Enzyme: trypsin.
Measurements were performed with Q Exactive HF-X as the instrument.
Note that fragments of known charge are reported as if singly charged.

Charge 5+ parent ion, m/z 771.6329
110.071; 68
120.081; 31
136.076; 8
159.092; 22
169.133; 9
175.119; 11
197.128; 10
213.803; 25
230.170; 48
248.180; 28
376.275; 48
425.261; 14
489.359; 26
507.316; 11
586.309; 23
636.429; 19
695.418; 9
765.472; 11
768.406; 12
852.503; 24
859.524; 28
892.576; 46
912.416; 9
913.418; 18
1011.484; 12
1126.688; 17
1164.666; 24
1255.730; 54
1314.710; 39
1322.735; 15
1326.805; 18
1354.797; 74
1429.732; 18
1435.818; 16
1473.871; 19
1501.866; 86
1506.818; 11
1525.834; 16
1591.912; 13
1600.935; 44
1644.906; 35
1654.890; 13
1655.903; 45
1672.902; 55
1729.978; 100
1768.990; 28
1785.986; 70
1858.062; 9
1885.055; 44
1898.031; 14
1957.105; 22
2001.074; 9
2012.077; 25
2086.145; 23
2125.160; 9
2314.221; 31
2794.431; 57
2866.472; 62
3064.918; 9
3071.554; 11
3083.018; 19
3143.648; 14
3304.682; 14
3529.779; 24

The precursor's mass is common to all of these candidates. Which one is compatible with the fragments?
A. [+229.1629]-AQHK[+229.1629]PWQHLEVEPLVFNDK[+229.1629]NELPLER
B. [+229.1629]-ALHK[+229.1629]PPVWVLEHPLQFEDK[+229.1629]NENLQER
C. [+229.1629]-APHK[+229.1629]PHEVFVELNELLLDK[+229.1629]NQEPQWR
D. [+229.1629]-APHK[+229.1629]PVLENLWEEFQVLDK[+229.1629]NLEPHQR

C fits best. In terms of matched b and y ions, the counts are 2 for A, 1 for B, 18 for C and 2 for D.

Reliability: 99%
Assignments: 175.12 is y(1)+; 586.31 is y(4)+; 1314.71 is y(8)+; 1429.73 is y(9)+; 1655.90 is y(11)+; 1768.99 is y(12)+; 1898.03 is y(13)+; 2012.08 is y(14)+; 2125.16 is y(15)+; 892.58 is b(4)+; 1126.69 is b(6)+; 1255.73 is b(7)+; 1354.80 is b(8)+; 1501.87 is b(9)+; 1600.94 is b(10)+; 1729.98 is b(11)+; 1957.11 is b(13)+; 2086.15 is b(14)+; 1326.81 is a(8)+; 1473.87 is a(9)+; 110.07 is immonium H; 120.08 is immonium F; 159.09 is immonium W; 230.17 is cleaved tag